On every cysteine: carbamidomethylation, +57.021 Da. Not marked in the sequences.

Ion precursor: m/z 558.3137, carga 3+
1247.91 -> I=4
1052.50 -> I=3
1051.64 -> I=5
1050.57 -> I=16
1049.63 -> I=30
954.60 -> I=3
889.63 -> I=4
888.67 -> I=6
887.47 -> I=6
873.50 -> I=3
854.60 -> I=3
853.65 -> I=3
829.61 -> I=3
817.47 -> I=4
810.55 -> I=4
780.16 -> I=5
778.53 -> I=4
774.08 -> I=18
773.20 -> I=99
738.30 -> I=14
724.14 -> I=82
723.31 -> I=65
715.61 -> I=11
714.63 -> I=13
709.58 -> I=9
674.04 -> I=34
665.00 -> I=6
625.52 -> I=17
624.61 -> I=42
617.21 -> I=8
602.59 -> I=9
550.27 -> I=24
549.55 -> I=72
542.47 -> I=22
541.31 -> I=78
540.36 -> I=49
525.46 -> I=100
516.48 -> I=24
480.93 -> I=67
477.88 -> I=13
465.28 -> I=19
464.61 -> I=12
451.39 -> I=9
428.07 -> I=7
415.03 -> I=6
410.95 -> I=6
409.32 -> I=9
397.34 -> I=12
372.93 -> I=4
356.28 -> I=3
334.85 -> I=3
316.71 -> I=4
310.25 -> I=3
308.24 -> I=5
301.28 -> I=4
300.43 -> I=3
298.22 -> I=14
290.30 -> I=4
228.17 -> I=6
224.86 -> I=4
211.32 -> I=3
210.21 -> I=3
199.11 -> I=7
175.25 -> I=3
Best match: KVVVVVPNEEDW(kyn)KK, 0.90
Chemical formula: C76H125N19O23 | Monoisotopic mass: 1671.9196 Da | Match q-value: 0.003 | Protein match: Heterogeneous nuclear ribonucleoprotein U-like protein 2 (HNRNPUL2, Q1KMD3) | Residues: 558-571 | Neutral mass: 1671.919 Da | Residues whose order the peaks leave open: P7-E9, E10-D11, W12-K14
Fragment annotation: 465.28 y3 +W(kyn)KK, 709.58 y5 +ED, 1049.63 y8 +PNE, 1247.91 y10 +VV, 674.04 y11 2+ +V, 723.31 y12 2+ +V, 773.20 y13 2+ +V, 228.17 b2 +KV, 516.48 y8-H2O 2+, 714.63 y12-H2O 2+, 210.21 b2-H2O, 211.32 b2-NH3, 310.25 b3-NH3, 409.32 b4-NH3 or b8-H2O 2+, 525.46 b5 or y8 2+, 624.61 y10 2+ or b6, 1050.57 y8 iso1

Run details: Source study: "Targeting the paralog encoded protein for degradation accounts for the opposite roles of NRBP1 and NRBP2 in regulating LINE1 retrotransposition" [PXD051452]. This sample is of Homo sapiens origin. Digested with trypsin. The fragment scans are low resolution (about ±0.5 m/z).